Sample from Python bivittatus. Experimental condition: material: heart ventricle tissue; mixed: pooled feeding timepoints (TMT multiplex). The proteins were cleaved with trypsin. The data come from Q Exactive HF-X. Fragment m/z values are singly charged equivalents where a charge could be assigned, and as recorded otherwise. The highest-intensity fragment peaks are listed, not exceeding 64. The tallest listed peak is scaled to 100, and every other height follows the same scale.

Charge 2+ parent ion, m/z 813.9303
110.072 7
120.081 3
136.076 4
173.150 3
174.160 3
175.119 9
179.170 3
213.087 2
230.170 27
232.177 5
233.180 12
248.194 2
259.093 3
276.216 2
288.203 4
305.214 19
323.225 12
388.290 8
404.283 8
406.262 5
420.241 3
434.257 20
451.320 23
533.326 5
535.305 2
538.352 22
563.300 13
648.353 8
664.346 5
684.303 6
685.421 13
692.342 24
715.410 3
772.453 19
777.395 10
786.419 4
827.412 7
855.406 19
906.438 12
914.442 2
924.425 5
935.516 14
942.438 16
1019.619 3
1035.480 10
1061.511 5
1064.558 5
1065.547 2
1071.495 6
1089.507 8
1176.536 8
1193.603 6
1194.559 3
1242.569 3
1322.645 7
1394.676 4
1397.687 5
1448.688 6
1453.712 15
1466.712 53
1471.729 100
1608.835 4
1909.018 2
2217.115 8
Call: [TMTpro]-EEEYSFSK[TMTpro] (99%)
Modified residues: a TMTpro tag on the N-terminus and a TMTpro tag on K8
Mass error: +1.6 ppm
Share of listed intensity explained: 41%
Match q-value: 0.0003
Protein match: Ankyrin-2 isoform X1 (LOC103063352, A0A9F5IYP6)
Protein's organism: Python bivittatus
Marked peaks: 120.081: imm F; 136.076: imm Y; 305.214: tag ion; 406.262: a1; 434.257: b1; 451.320: y1; 535.305: a2; 538.352: y2; 563.300: b2; 664.346: a3; 685.421: y3; 692.342: b3; 772.453: y4; 827.412: a4; 855.406: b4; 914.442: a5; 924.425: b5-18; 935.516: y5; 942.438: b5; 1061.511: a6; 1064.558: y6; 1071.495: b6-18; 1089.507: b6; 1176.536: b7; 1193.603: y7